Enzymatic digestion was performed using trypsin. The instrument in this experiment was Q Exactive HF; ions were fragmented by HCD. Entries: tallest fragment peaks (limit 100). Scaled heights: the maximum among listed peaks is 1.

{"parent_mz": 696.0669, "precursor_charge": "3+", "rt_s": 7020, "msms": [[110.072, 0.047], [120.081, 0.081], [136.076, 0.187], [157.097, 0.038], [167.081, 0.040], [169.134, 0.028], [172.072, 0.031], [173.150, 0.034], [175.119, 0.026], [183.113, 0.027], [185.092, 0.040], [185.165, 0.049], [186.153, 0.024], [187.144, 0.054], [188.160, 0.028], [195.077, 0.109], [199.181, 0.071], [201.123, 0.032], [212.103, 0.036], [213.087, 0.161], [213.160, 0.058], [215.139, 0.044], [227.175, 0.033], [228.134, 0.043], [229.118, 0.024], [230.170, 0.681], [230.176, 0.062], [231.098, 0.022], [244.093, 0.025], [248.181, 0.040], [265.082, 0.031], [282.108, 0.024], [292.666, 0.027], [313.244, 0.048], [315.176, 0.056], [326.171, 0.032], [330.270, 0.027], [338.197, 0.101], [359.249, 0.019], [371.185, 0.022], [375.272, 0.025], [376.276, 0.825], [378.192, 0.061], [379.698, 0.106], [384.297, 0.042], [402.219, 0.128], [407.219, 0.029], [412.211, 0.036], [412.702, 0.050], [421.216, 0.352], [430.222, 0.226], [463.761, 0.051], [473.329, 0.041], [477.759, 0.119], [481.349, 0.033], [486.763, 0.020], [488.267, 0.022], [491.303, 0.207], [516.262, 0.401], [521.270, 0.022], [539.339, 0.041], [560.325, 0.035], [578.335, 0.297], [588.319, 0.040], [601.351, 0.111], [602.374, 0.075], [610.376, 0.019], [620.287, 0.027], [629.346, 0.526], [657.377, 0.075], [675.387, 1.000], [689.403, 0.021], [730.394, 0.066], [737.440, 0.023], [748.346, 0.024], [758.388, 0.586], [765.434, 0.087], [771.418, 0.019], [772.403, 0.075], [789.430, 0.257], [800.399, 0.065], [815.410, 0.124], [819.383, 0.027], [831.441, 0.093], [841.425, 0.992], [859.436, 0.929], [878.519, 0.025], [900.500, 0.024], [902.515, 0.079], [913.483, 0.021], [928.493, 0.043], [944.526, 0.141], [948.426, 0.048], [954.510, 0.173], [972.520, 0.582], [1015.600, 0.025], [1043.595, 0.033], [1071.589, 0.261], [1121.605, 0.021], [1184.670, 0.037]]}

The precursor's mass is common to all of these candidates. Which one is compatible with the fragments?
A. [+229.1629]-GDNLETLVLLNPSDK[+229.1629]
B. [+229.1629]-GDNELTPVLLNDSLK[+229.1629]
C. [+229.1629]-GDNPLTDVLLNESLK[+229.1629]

Best fit: A
Ion matches (b and y): 17 for A, 6 for B and 5 for C.

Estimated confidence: 99%
Labelled peaks:
* 157.097 = int(PS-CO)
* 167.081 = int(PS-H2O)
* 185.092 = int(PS)
* 185.165 = int(LV-CO)
* 187.144 = int(TL-CO)
* 199.181 = int(LL-CO)
* 212.103 = int(NP)
* 213.087 = int(ET-H2O)
* 213.160 = int(LV)
* 215.139 = int(TL)
* 227.175 = int(LL)
* 228.134 = int(NL)
* 230.170 = cleaved tag
* 231.098 = int(ET)
* 338.197 = y4++
* 359.249 = y1-NH3
* 376.276 = y1
* 402.219 = b2
* 488.267 = a3
* 491.303 = y2
* 516.262 = b3
* 560.325 = y3-H2O
* 578.335 = y3
* 601.351 = a4
* 629.346 = b4
* 657.377 = y4-H2O
* 675.387 = y4
* 730.394 = a5
* 758.388 = b5
* 771.418 = y5-H2O
* 772.403 = y5-NH3
* 789.430 = y5
* 831.441 = a6
* 841.425 = b6-H2O
* 859.436 = b6
* 900.500 = y14++
* 902.515 = y6
* 944.526 = a7
* 954.510 = b7-H2O
* 972.520 = b7
* 1015.600 = y7
* 1043.595 = p++
* 1071.589 = b8
* 1184.670 = b9
Another precursor seems to contribute: [+229.1629]-ITSAYLQDIENAYK[+229.1629], charge 3, m/z 696.39; its peaks: y2 539.339, b4 602.374, y3 610.376, b5 765.434, b6 878.519, b8 1121.605